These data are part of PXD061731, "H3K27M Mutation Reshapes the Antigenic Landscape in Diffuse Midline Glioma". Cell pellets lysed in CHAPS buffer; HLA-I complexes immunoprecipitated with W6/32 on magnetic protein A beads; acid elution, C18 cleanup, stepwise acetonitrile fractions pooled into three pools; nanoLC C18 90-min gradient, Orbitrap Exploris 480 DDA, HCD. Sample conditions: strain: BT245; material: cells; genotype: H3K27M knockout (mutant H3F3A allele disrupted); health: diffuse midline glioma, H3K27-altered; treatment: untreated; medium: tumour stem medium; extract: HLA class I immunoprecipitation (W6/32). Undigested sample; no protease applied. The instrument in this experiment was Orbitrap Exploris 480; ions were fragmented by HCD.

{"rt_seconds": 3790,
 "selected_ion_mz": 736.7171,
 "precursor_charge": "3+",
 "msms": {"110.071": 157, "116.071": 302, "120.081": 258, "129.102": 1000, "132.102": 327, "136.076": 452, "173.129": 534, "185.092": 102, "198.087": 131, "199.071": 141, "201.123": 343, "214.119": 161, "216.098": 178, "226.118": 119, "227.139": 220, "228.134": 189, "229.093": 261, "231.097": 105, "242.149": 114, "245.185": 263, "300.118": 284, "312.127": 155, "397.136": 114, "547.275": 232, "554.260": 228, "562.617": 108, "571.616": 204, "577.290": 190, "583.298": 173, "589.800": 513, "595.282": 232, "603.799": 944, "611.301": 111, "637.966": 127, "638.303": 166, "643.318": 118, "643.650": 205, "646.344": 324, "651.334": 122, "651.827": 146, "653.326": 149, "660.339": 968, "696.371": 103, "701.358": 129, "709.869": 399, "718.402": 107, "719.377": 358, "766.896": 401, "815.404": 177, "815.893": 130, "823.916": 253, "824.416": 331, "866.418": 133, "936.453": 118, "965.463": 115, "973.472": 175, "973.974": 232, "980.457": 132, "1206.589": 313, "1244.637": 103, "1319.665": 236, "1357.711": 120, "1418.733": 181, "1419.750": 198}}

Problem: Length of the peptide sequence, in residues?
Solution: 21 residues long.

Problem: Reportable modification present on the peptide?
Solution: Yes, as follows: acetylation on the N-terminus.

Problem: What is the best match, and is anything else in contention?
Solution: (ac)-ALNKNHSEGGGVIVNNTESIL
Certainty: near certain, 99%

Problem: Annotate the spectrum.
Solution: 110.071 -> imm H | 132.102 -> y_1+ | 214.119 -> int(GGV) | 227.139 -> b_2+ | 245.185 -> y_2+ | 554.260 -> b_11++ | 595.282 -> b_12-NH3++ | 603.799 -> b_12++ | 651.334 -> b_13-H2O++ | 651.827 -> b_13-NH3++ | 660.339 -> b_13++ | 701.358 -> b_14-NH3++ | 709.869 -> b_14++ | 766.896 -> b_15++ | 815.404 -> b_16-NH3++ | 823.916 -> b_16++ | 824.416 -> b_16++ isotope | 936.453 -> b_8+ | 973.472 -> b_19-H2O++ | 973.974 -> b_19-NH3++ | 1206.589 -> b_12+ | 1319.665 -> b_13+ | 1418.733 -> b_14+

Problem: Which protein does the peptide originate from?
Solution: WW domain-binding protein 2 (WBP2, Q969T9), residues 2 to 22.

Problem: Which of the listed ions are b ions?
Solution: b2, b8, b11, b12, b13, b14, b15 and b16.